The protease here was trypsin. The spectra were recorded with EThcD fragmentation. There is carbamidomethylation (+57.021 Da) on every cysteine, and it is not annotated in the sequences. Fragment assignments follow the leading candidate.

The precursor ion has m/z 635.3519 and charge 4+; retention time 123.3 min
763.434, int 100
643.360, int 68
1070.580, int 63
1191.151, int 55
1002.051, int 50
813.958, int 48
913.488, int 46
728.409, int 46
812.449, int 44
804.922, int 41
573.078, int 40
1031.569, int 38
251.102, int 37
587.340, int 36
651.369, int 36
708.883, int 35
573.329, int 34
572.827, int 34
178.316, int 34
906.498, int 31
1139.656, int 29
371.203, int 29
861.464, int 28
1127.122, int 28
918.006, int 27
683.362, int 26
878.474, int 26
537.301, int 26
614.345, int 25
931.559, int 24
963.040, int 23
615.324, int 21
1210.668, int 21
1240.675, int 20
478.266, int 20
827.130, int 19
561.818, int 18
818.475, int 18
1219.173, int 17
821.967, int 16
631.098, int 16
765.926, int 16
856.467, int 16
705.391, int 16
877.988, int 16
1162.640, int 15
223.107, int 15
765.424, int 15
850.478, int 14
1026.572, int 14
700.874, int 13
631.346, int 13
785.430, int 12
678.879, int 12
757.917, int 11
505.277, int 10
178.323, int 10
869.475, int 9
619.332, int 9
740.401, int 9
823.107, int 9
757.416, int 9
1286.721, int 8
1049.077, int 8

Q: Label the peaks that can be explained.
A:
y11(2+) 587.340
y12(2+) +Q 651.369
y13(2+) +D 708.883
y14(2+) +L 765.424
y15(2+) +L 821.967
y16(2+) +G 850.478
y22(3+) 763.434
y22(4+) 572.827
z5 537.301
z7 +AP 705.391
z8 +L 818.475
z9 +L 931.559
z12(2+) +QPE 643.360
z13(2+) +D 700.874
z14(2+) +L 757.416
z15(2+) +L 813.958
z17(2+) +AG 877.988
z18(2+) +G 906.498
z19(2+) +I 963.040
z20(2+) +H 1031.569
z23(3+) +YPI 812.449
b2 +SY 251.102
b10(2+) 505.277
b11(2+) +L 561.818
b12(2+) +D 619.332
b13(2+) +Q 683.362
c4 478.266
c5 +H 615.324
c6 +I 728.409
c7 +G 785.430
c8 +A 856.467
c9 +G 913.488
c10 +L 1026.572
c11 +L 1139.656
c14(2+) +DQP 740.401
c15(2+) +E 804.922
c16(2+) +L 861.464
c17(2+) +L 918.006
c19(2+) +AP 1002.051
c20(2+) +H 1070.580
c21(2+) +I 1127.122
c22(2+) +A 1162.640
c23(2+) +G 1191.151
z12+H 1286.721
a2 223.107
p-NH3(4+) 631.098
y22(4+) iso1 573.078
y22(4+) iso2 573.329
p-NH3(4+) iso1 631.346
z14(2+) iso1 757.917
y14(2+) iso1 765.926

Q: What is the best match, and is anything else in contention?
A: SYPIHIGAGLLDQPELLAPHIAGR
Conf.: secure, 99%
Not ruled out: n/a